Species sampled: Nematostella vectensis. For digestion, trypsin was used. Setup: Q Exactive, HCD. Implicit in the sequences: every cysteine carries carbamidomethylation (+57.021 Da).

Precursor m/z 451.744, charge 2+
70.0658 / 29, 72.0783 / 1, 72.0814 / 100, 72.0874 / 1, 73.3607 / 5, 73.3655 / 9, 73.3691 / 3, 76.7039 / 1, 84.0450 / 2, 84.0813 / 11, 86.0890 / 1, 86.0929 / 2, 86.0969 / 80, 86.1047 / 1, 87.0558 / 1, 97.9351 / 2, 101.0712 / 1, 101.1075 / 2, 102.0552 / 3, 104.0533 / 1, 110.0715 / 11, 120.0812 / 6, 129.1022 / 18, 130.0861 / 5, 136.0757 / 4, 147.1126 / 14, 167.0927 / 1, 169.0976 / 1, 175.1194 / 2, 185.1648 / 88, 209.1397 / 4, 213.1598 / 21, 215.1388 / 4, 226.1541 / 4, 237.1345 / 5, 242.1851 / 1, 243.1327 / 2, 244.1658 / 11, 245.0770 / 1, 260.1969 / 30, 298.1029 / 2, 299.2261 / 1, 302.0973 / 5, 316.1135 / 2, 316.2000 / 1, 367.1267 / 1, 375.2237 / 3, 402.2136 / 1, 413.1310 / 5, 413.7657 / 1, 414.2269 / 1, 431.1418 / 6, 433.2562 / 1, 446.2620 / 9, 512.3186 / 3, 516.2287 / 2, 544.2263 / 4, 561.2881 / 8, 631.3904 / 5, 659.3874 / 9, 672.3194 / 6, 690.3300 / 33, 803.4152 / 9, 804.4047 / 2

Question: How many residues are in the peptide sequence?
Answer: A total of 8 residues.

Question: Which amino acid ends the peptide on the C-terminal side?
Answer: K, lysine.

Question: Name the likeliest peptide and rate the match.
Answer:
#1 VLEDADLK	99%

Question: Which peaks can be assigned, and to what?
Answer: Imm-V at 72.0814; a2 at 185.1648; Imm-L/I at 86.0969; y6 at 690.3300; y2 at 260.1969; b2 at 213.1598; y1-H2O at 129.1022; y1 at 147.1126; Imm-K-NH3 at 84.0813; y4 at 446.2620; y7 at 803.4152; y5 at 561.2881; int. EDAD at 431.1418; y6-H2O at 672.3194; int. DAD at 302.0973; y1-NH3 at 130.0861; int. LE-CO at 215.1388; y3 at 375.2237; Imm-E at 102.0552; int. LE at 243.1327; Imm-K at 101.1075; Imm-E-H2O at 84.0450; int. EDA at 316.1135; int. EDA-H2O at 298.1029; y2-H2O at 242.1851; int. ED at 245.0770; y7++ at 402.2136